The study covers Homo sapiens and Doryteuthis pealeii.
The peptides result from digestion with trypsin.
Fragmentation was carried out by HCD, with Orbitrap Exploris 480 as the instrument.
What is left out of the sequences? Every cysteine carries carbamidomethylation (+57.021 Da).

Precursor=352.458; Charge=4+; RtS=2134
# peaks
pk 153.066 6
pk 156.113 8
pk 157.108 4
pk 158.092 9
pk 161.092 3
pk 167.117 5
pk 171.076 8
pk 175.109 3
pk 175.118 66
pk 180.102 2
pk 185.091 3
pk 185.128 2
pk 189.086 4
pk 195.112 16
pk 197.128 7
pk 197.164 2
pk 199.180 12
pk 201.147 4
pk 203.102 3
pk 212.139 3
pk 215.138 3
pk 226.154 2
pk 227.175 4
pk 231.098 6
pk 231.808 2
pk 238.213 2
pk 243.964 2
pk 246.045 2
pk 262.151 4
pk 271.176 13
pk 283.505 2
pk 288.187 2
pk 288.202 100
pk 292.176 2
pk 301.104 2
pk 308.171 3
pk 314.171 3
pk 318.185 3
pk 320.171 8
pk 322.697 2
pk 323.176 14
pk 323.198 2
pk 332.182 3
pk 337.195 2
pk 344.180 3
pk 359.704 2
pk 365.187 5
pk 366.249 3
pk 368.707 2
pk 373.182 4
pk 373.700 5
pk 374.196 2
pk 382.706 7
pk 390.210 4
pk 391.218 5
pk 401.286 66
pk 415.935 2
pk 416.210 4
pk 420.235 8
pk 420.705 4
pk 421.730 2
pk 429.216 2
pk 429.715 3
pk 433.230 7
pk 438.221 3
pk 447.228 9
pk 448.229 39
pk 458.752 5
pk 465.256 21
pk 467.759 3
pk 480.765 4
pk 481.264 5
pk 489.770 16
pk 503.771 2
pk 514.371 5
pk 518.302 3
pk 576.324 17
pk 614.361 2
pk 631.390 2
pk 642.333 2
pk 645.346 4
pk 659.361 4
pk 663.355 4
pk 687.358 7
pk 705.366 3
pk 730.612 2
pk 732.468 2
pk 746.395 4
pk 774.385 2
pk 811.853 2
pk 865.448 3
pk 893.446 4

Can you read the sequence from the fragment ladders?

Precursor m/z = 352.458, charge = 4+, neutral mass = 1405.803 Da.

y ladder, starting at 19.018 for water plus a proton, read from the C-terminus:
y1 175.118: +156.100 = R
y2 288.202: +113.084 = L/I
y3 401.286: +113.084 = L/I
y4 514.371: +113.085 = L/I
MH+ - last y ion: 892.44 = residues not identified by this step

b series (read from the N-terminus; start 1.007, a proton):
b2 320.171: +319.164 = a gap consistent with R + Y
b3 448.229: +128.058 = Q
b4 576.324: +128.095 = K
b5 663.355: +87.031 = S
b7 893.446: +230.091 = a gap consistent with E + T, or M + V

Reading, N- to C-terminus: [319.164 Da]QKS[230.091 Da]LLLR (unresolved stretches are given as masses). Read L as L or I.

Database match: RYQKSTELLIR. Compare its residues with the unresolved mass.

Gap 319.164 -> RY (319.164)
Gap 230.091 -> TE (230.090)
Peptide mass: 1405.804 Da (calculated).

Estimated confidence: confident, 99%
Fragment assignments: y2 (288.202), y3 (401.286), y1 (175.118), b3 (448.229), b4 (576.324), b5-H2O++ (323.176), y2-NH3 (271.176), int(LL-CO) (199.180), y1-NH3 (158.092), b7++ (447.228), int(ST-H2O) (171.076), b2 (320.171), a3 (420.235), b6++ (382.706), int(TE) (231.098), b6-H2O++ (373.700), y4 (514.371), int(ST) (189.086), b6-H2O (746.395), int(LL) (227.175), y3++ (201.147), b7 (893.446), y1-H2O (157.108), b5 (663.355), b5-H2O (645.346), int(TE-CO) (203.102), int(TEL) (344.180), b7-H2O++ (438.221), b5++ (332.182), int(ST-CO) (161.092), a7 (865.448), a2 (292.176), b8++ (503.771), b6-NH3++ (374.196)